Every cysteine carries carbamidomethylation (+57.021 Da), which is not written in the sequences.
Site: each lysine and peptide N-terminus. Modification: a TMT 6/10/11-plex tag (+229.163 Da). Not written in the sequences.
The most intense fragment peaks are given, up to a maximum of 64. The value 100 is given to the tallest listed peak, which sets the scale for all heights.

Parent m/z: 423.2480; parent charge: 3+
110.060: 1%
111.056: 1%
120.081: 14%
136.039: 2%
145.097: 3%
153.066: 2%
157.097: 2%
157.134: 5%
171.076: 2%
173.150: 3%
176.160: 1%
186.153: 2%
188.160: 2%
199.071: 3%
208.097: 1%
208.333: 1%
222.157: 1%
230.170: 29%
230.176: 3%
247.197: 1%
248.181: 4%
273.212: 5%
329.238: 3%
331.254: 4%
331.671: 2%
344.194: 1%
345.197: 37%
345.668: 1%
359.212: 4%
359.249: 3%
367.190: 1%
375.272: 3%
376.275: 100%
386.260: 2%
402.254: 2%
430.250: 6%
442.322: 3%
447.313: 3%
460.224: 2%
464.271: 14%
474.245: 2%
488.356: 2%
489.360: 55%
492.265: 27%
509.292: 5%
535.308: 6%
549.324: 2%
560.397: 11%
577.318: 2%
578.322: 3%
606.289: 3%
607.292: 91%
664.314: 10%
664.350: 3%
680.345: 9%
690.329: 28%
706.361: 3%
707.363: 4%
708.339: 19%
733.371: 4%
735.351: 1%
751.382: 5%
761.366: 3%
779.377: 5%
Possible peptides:
  DFDTALK (99%)
PTMs: only the fixed ones; Calculated monoisotopic mass: 1266.7225 Da; Matched intensity: 77%; Bond coverage: 6 of 6; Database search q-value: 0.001; Protein match: Stress-induced-phosphoprotein 1 (STIP1, P31948); Species: Homo sapiens; Precursor neutral mass: 1266.722 Da
Fragment ions:
mz,ion
120.08,imm F
230.17,cleaved tag
345.20,b1
359.25,y1-NH3
376.28,y1
464.27,a2
489.36,y2
492.27,b2
560.40,y3
607.29,b3
680.35,a4
690.33,b4-H2O
708.34,b4
751.38,a5
761.37,b5-H2O
779.38,b5

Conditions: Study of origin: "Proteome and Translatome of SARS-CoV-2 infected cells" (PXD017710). Taxon: Homo sapiens. Conditions of this sample: run type: fraction series; material: cells; fraction: 3. The proteins had been digested by trypsin. Instrument = Q Exactive HF; fragmentation = HCD.